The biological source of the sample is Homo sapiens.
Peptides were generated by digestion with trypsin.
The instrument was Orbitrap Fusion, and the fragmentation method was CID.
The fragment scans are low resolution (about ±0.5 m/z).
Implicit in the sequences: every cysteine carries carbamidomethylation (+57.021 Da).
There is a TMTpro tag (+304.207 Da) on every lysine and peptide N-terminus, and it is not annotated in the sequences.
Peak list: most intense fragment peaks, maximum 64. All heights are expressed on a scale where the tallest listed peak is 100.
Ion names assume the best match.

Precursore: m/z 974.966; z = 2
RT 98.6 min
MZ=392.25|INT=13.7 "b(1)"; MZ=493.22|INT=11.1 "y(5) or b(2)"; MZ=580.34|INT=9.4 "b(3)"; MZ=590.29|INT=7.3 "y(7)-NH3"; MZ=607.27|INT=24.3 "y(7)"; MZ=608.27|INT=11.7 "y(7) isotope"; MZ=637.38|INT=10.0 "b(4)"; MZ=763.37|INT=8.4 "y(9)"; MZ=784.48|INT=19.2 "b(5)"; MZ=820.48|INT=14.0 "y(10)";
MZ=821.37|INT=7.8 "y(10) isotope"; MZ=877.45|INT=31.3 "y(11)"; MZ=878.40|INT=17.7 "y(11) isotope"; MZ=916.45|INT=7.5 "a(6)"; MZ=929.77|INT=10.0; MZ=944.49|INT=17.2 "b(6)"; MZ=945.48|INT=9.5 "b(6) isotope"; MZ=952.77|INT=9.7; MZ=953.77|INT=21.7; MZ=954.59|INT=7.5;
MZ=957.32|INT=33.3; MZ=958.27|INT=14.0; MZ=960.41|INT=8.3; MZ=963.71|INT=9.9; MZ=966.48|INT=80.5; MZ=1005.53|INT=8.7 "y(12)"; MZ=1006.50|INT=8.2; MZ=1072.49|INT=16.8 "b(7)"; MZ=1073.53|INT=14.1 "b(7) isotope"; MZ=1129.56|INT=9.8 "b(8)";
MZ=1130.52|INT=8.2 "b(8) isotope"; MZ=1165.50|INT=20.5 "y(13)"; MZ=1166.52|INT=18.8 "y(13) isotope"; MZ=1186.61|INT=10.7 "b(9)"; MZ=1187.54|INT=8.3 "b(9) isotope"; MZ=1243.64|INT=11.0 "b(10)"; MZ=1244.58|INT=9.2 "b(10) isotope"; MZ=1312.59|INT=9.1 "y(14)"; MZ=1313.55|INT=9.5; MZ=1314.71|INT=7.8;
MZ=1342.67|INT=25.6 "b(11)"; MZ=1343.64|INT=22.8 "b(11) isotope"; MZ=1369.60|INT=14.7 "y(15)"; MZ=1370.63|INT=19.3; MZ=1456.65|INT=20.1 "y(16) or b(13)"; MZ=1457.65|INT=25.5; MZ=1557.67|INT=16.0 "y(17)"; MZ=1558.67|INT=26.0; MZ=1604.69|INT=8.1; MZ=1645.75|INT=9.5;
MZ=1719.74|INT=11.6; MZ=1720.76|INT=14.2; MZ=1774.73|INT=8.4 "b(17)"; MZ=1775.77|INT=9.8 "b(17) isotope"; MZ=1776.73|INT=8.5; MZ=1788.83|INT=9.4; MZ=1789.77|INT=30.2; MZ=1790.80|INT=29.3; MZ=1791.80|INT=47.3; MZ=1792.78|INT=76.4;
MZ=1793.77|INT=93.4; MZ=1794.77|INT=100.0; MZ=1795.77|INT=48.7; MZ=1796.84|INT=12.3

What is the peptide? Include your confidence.
1. STSGFCQGGGVGGFGGGR, probability 99%